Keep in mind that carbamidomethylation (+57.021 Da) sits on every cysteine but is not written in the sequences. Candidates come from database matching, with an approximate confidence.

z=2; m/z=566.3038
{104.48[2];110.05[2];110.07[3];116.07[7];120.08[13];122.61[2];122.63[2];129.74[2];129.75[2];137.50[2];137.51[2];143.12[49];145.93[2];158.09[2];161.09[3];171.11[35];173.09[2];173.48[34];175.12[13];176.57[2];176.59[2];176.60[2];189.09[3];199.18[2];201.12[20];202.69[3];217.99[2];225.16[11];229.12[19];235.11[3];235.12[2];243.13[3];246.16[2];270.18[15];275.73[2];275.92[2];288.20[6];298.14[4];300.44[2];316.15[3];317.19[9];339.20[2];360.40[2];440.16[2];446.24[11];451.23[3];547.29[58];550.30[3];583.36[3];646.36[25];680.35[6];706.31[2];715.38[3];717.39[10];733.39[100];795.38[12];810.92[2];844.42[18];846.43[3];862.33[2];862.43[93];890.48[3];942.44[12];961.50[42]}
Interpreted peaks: 175.12 = y1 | 246.16 = y2 | 317.19 = y3 | 446.24 = y4 | 547.29 = y5 | 646.36 = y6 | 733.39 = y7 | 862.43 = y8 | 961.50 = y9 | 171.11 = b2 | 270.18 = b3 | 158.09 = y1-NH3 | 715.38 = y7-H2O | 844.42 = y8-H2O | 143.12 = a2 | 201.12 = internal VT | 229.12 = internal VE | 298.14 = internal VES-H2O | 316.15 = internal VES
Candidate: GIVESVTEAAR 99%
Formula: C47H82N14O18
Monoisotopic mass: 1130.5932 Da
Precursor mass error: -0.1 ppm
Backbone bonds with an ion: 9 of 10
Source protein: Multidrug resistance protein, putative (DVU_0061, Q72G02)
Residues: 955-965

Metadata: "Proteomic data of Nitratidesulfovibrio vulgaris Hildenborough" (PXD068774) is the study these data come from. The sample was prepared from Nitratidesulfovibrio vulgaris str. Hildenborough. Sample details: strain: Hildenborough DSM 644; material: whole cell pellet; treatment: no sulfamethoxazole; dose: 0 µM; medium: hydrogen, acetate, sulfate; time: day 31, late stationary phase; extract: tryptic digest of crude extract. enzyme=trypsin. Instrument = Orbitrap Fusion; fragmentation = HCD.